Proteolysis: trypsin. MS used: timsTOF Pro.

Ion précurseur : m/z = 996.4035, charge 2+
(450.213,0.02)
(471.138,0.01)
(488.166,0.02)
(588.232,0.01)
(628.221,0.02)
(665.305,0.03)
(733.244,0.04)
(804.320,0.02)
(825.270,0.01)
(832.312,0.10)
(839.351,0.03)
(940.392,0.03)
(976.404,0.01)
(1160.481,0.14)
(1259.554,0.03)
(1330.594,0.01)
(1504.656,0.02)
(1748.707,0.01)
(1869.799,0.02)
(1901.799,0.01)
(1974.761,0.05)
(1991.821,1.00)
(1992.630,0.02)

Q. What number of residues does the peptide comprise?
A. The peptide has 16 residues.

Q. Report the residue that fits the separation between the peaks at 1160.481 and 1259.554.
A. The match is valine (V): gap 99.073, residue mass 99.068.

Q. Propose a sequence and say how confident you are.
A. DQDEC[Propionamide]AVYGTC[Propionamide]SQTC[Propionamide]R
How sure: 99%

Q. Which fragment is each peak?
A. 450.213 y3+; 471.138 b4-NH3+; 488.166 b4+; 665.305 y5+; 733.244 b6+; 804.320 a7+; 832.312 b7+; 839.351 y6+; 940.392 y7+; 1160.481 y9+; 1259.554 y10+; 1330.594 y11+; 1504.656 y12+; 1748.707 y14+

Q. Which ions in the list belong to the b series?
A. b4, b6 and b7.

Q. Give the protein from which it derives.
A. Low-density lipoprotein receptor-related protein 1B (LRP1B, Q9NZR2), residues 155 to 170.

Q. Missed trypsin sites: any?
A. Missed cleavages: none.

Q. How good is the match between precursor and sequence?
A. Using the theoretical m/z of 996.3982, one obtains an error of +5.3 ppm.